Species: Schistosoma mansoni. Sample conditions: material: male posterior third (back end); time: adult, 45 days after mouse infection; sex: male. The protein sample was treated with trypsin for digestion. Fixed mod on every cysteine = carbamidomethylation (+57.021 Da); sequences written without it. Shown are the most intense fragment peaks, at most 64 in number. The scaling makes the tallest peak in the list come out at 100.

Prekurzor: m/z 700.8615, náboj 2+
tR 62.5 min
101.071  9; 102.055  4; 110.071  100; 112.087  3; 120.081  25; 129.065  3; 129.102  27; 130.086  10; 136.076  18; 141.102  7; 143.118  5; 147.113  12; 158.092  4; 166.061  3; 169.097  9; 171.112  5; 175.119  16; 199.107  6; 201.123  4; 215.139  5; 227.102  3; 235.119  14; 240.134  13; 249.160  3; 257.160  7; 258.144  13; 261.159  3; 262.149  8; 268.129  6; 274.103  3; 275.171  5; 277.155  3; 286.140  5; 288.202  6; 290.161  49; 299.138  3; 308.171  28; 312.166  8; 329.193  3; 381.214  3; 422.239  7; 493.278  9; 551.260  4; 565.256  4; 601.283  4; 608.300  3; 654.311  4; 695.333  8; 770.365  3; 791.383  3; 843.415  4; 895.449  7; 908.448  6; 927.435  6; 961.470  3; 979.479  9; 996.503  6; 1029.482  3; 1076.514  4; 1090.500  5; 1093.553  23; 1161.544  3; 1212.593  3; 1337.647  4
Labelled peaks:
147.113	y1 +K
275.171	y2 +Q
422.239	y3 +F
493.278	y4 +A
608.300	y5 +D
695.333	y6 +S
895.449	y8 +SI
996.503	y9 +T
1093.553	y10 +P
171.112	b2 +GI
308.171	b3 +H
908.448	b9
979.479	b10 +A
129.102	y1-H2O
130.086	y1-NH3
257.160	y2-H2O
258.144	y2-NH3
791.383	y7-NH3
1076.514	y10-NH3
1212.593	y11-H2O
290.161	b3-H2O
961.470	b10-H2O
143.118	a2
199.107	int PT
201.123	int SI
235.119	int HP
268.129	int PTS-H2O
274.103	int SDA
286.140	int PTS
601.283	int PTSISD
101.071	immonium Q
110.071	immonium H
120.081	immonium F
Match: GIHPTSISDAFQK (confident, 99%)
Mods: none
Molecular formula: C62H97N17O20
Theoretical neutral mass: 1399.7096 Da
Share of listed intensity explained: 72%
Order not shown by the fragments: G1-I2, S6-I7